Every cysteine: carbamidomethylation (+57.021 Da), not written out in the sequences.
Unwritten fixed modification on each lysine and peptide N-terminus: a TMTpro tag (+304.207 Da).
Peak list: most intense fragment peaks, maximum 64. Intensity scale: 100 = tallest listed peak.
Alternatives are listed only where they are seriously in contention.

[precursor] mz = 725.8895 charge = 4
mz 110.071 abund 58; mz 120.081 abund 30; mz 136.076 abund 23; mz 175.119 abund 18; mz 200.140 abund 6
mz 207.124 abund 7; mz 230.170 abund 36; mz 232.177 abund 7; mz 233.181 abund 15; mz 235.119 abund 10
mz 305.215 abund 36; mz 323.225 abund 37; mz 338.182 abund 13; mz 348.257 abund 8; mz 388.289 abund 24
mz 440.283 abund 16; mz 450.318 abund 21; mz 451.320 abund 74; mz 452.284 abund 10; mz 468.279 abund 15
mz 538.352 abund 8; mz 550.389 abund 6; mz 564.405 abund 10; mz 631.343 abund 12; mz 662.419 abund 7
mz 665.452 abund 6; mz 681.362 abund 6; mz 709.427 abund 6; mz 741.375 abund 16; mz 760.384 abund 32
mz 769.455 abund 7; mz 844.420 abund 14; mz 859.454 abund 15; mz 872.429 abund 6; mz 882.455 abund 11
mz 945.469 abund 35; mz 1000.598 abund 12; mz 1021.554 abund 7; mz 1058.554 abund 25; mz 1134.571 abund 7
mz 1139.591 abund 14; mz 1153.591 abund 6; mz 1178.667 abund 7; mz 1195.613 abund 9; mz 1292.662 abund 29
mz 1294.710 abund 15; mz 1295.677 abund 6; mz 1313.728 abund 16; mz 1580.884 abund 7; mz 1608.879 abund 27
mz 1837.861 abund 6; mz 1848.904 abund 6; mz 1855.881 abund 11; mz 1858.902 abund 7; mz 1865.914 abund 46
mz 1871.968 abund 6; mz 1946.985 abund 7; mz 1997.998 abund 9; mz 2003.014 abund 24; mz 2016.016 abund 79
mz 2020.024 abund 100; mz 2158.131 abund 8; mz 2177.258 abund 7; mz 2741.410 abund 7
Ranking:
1) YYEVSTEKPHLTYLTEYR (99%)
Mods: only the fixed ones
Calculated monoisotopic mass: 2899.5253 Da
Precursor mass error: +1.2 ppm
Matched intensity: 34%
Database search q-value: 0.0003
Residues whose order the peaks leave open: S5-K8, L14-E16
Explained peaks:
m/z 110.071: Imm-H
m/z 305.215: whole tag
m/z 945.469: y7
m/z 760.384: b3
m/z 1292.662: y10
m/z 1608.879: b8
m/z 1058.554: y8
m/z 136.076: Imm-Y
m/z 175.119: y1
m/z 440.283: a1
m/z 468.279: b1
m/z 859.454: b4
m/z 844.420: y6
m/z 338.182: y2
m/z 631.343: b2
m/z 1195.613: y9
m/z 1021.554: y14^2
m/z 1580.884: a8
m/z 681.362: y5

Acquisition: The sample was obtained from Rattus norvegicus. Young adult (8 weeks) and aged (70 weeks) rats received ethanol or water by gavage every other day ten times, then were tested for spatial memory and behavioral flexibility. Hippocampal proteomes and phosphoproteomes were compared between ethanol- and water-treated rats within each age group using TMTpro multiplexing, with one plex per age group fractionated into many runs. Sample details: material: hippocampus; time: young adult (8 weeks old at start); tmt mix: ethanol gavage and water gavage rats; fraction: 5. enzyme=trypsin. Tandem mass spectra were obtained on Q Exactive HF.